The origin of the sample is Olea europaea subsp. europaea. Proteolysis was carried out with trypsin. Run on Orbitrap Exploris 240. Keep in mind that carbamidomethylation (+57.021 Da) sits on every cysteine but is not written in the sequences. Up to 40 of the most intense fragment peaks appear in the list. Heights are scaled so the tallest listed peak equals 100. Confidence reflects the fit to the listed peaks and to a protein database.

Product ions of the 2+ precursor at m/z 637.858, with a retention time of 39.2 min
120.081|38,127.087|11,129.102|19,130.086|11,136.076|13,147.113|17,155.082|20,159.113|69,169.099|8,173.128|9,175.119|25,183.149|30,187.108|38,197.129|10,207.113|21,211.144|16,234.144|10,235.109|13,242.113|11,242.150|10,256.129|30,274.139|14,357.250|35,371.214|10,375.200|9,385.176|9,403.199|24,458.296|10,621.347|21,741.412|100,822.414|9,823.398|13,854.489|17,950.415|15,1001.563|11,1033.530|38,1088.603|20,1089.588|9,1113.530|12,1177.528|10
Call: SVSFIPADTPLK
Conf.: 99%
Mods: none | Bonds covered: 7 of 11 | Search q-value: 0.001 | Protein's organism: Olea europaea | Precursor neutral mass: 1273.701 Da | Specificity: one end was not made by the enzyme | Residues the ladder does not order: S1-V2, P6-D8, P10-L11
Peak assignments: 741.412 y7, 159.113 a2, 187.108 b2, 120.081 imm(F), 357.250 y3, 183.149 int IP-CO, 256.129 b3-H2O, 403.199 b4-H2O, 207.113 int SF-CO, 1088.603 y10, 129.102 y1-H2O, 147.113 y1, 854.489 y8, 211.144 int IP, 274.139 b3, 235.109 int SF, 1001.563 y9, 130.086 y1-NH3, 458.296 y4, 371.214 y7 2+, 169.099 b2-H2O